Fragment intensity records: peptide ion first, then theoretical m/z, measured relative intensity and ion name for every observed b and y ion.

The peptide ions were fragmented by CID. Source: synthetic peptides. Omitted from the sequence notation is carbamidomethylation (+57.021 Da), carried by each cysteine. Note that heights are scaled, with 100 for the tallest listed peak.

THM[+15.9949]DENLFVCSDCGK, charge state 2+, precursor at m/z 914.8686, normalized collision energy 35
364.165 22 y3
386.149 4 b3
479.192 7 y4
501.176 7 b4
566.224 27 y5
630.219 11 b5
726.255 100 y6
744.262 11 b6
795.815 4 y13^2+
825.323 67 y7
857.346 38 b7
864.345 22 y14^2+
972.391 73 y8
1004.414 38 b8
1085.475 29 y9
1103.483 69 b9
1199.518 36 y10
1263.513 16 b10
1328.561 24 y11
1350.545 7 b11
1443.588 40 y12
1465.572 27 b12
1590.623 64 y13
1625.603 4 b13

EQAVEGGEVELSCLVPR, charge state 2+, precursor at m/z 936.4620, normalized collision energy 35
272.172 38 y2
329.146 5 b3
371.240 25 y3
428.214 6 b4
484.324 11 y4
536.795 2 y9^2+
557.257 10 b5
601.316 6 y10^2+
614.278 5 b6
629.827 2 y11^2+
644.355 54 y5
658.337 3 y12^2+
671.299 7 b7
722.859 3 y13^2+
731.387 99 y6
772.393 16 y14^2+
800.342 20 b8
807.911 5 y15^2+
844.471 59 y7
899.411 34 b9
973.514 87 y8
1028.453 18 b10
1072.582 59 y9
1141.537 37 b11
1201.625 20 y10
1228.569 19 b12
1258.646 25 y11
1315.667 85 y12
1388.600 5 b13
1444.710 71 y13
1501.684 25 b14
1543.778 13 y14
1600.752 100 b15
1614.816 9 y15
1697.805 6 b16

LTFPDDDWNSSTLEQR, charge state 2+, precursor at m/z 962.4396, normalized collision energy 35
303.178 2 y2
432.220 2 y3
545.304 2 y4
646.352 3 y5
689.314 2 b6
733.384 4 y6
781.840 100 y13^2+
804.341 2 b7
820.416 5 y7
855.374 53 y14^2+
905.898 2 y15^2+
934.459 8 y8
990.420 1 b8
1104.463 1 b9
1120.538 6 y9
1191.495 1 b10
1235.565 6 y10
1278.527 1 b11
1350.592 4 y11
1465.619 2 y12
1492.659 1 b13
1562.672 6 y13
1621.702 2 b14

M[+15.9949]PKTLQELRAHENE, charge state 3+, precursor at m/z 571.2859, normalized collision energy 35
245.095 13 b2
262.103 13 y2
358.194 3 b6^2+
373.190 7 b3
391.146 7 y3
422.715 3 b7^2+
434.717 47 y7^2+
499.239 7 y8^2+
528.205 57 y4
557.308 27 b9^2+
563.268 13 y9^2+
587.322 3 b5
592.826 7 b10^2+
599.242 7 y5
619.810 7 y10^2+
661.356 100 b11^2+
670.334 63 y11^2+
715.381 3 b6
725.877 100 b12^2+
734.381 50 y12^2+
755.343 7 y6
782.899 53 b13^2+
844.423 20 b7
997.470 3 y8

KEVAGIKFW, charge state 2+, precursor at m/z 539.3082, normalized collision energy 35
205.097 53 y1
258.145 16 b2
297.176 2 y4^2+
352.166 100 y2
357.213 23 b3
410.739 7 y7^2+
428.250 81 b4
437.263 77 b8^2+
480.261 63 y3
485.272 12 b5
593.345 9 y4
598.356 79 b6
650.366 42 y5
721.403 58 y6
726.451 100 b7
820.472 86 y7
873.519 49 b8
949.514 86 y8

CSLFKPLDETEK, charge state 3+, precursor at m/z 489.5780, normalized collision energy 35
147.113 5 y1
248.070 11 b2
253.626 1 y4^2+
276.155 10 y2
311.140 2 y5^2+
318.662 1 b5^2+
361.154 15 b3
367.682 2 y6^2+
377.203 70 y3
416.208 38 y7^2+
423.731 3 b7^2+
480.256 100 y8^2+
481.244 73 b8^2+
506.246 7 y4
508.222 7 b4
545.766 6 b9^2+
553.790 42 y9^2+
596.289 6 b10^2+
610.332 86 y10^2+
621.273 54 y5
636.317 4 b5
653.848 34 y11^2+
733.370 1 b6
734.357 4 y6
831.409 28 y7
846.454 1 b7

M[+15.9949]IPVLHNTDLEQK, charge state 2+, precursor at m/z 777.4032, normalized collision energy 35
261.127 3 b2
275.171 9 y2
358.180 2 b3
404.214 13 y3
411.221 2 b7^2+
457.248 13 b4
517.298 25 y4
519.258 3 b9^2+
549.283 8 y9^2+
570.332 8 b5
575.800 2 b10^2+
598.817 4 y10^2+
632.325 6 y5
640.321 4 b11^2+
647.344 100 y11^2+
703.886 3 y12^2+
704.350 6 b12^2+
707.391 4 b6
733.373 15 y6
821.434 3 b7
847.416 14 y7
922.482 4 b8
984.474 30 y8
1037.508 25 b9
1097.559 15 y9
1150.593 8 b10
1196.627 1 y10
1279.635 17 b11
1293.680 45 y11
1407.694 5 b12

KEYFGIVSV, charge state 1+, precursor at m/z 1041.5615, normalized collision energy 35
417.271 3 y4
421.208 3 b3
568.277 8 b4
621.361 3 y6
625.298 4 b5
738.382 56 b6
784.424 6 y7
837.451 100 b7
913.467 2 y8
924.483 36 b8

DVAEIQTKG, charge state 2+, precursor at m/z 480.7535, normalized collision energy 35
204.134 2 y2
215.103 22 b2
286.140 7 b3
305.182 5 y3
373.706 3 y7^2+
415.182 16 b4
433.241 8 y4
443.237 100 b8^2+
528.266 14 b5
546.325 10 y5
656.325 7 b6
675.367 10 y6
746.404 49 y7
757.373 8 b7

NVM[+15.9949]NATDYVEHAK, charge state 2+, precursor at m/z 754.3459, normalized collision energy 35
218.150 1 y2
355.209 11 y3
361.154 10 b3
475.197 4 b4
484.251 24 y4
546.234 24 b5
574.273 2 y10^2+
583.320 16 y5
645.775 2 b11^2+
647.282 6 b6
647.790 100 y11^2+
681.293 3 b12^2+
697.324 18 y12^2+
746.383 36 y6
762.309 4 b7
861.410 34 y7
925.372 5 b8
962.458 85 y8
1024.440 8 b9
1033.495 29 y9
1147.538 47 y10
1153.483 5 b10
1290.542 10 b11
1294.573 28 y11
1361.579 7 b12

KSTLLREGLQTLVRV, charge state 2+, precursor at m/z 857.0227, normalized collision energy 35
585.851 10 y10^2+
614.356 10 b11^2+
642.393 10 y11^2+
670.898 14 b12^2+
699.451 19 b6
720.433 14 b13^2+
749.459 14 y13^2+
792.975 19 y14^2+
798.483 100 b14^2+
828.530 24 y7
885.552 29 y8
998.599 5 b9
1014.594 24 y9
1126.658 10 b10
1439.858 10 b13

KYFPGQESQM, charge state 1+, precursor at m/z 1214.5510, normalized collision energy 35
593.308 2 b5
679.272 1 y6
721.367 6 b6
776.324 100 y7
850.409 17 b7
923.393 53 y8
937.441 10 b8
1065.500 30 b9
1086.456 15 y9

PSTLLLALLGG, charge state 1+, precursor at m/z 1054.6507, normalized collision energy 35
512.308 4 b5
625.392 11 b6
696.429 25 b7
809.513 86 b8
870.566 1 y9
922.597 100 b9
979.619 48 b10